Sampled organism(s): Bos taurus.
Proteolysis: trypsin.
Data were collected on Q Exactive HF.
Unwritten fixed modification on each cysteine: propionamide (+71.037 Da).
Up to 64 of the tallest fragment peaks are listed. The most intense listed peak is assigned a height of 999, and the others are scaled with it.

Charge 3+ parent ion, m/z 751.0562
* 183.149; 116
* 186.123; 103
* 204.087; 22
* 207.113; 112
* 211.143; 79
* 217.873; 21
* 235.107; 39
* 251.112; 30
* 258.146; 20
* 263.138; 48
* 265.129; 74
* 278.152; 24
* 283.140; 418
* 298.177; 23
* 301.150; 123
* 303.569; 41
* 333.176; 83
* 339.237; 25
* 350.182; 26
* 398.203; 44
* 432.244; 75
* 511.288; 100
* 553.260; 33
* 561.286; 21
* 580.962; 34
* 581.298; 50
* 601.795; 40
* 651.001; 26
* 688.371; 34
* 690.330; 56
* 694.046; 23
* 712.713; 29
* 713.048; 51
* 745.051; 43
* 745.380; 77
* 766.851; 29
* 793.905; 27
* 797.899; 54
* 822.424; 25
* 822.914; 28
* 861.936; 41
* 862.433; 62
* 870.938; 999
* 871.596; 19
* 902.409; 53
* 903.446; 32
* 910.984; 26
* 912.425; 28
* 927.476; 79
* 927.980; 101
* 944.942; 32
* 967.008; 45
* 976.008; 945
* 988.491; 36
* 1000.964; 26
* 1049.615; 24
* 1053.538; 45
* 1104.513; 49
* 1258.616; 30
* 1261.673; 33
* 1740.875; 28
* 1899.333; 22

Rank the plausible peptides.
N[Deamidated]GKPLPGSLQSLRPDEEVGEK - 90%

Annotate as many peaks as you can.
int. PL-CO (183.149) | int. GK (186.123) | int. PL (211.143) | y2-H2O (258.146) | b3-H2O (283.140) | b3 (301.150) | y3 (333.176) | int. KPL (339.237) | b4 (398.203) | y4 (432.244) | b5 (511.288) | y5 (561.286) | y6 (690.330) | y20^3 (712.713) | y20^3 M+1 (713.048) | precursor-H2O^3 (745.051) | precursor-NH3^3 (745.380) | y14^2 (793.905) | y16-H2O^2 (861.936) | y16-NH3^2 (862.433) | y16^2 (870.938) | y8 (902.409) | y17^2 (927.476) | y17^2 M+1 (927.980) | y18-H2O^2 (967.008) | y18^2 (976.008) | y11 (1258.616) | y16 (1740.875)